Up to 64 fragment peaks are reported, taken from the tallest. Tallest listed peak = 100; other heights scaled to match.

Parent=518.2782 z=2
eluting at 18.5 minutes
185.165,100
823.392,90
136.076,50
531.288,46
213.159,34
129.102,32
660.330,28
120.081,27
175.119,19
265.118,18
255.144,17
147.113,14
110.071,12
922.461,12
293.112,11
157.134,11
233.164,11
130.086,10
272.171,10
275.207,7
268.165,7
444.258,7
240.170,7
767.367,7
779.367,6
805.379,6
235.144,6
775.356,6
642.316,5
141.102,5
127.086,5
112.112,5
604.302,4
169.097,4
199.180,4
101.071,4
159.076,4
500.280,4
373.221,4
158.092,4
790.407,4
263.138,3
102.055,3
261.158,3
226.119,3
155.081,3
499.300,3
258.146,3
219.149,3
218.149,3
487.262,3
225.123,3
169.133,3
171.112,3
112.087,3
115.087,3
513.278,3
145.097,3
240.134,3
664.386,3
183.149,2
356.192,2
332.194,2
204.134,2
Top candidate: IVYESATPR [99%]
Mods: none
Explained intensity: 66%
Bond coverage: 8 of 8
Peak annotations: 102.055 imm(E), 112.087 imm(R-17), 136.076 imm(Y), 158.092 y1-17, 159.076 int(SA), 175.119 y1, 185.165 a2, 213.159 b2, 235.144 int(VY-28), 255.144 y2-17, 263.138 int(VY), 265.118 int(YE-28), 272.171 y2, 293.112 int(YE), 356.192 y3-17, 373.221 y3, 444.258 y4, 513.278 y5-18, 531.288 y5, 642.316 y6-18, 660.330 y6, 805.379 y7-18, 823.392 y7, 922.461 y8

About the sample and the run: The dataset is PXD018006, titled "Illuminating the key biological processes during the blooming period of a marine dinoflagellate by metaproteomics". Species sampled: Prorocentrum donghaiense. Enzymatic digestion was performed using trypsin. Mass spectrometer Q Exactive HF, fragmentation HCD.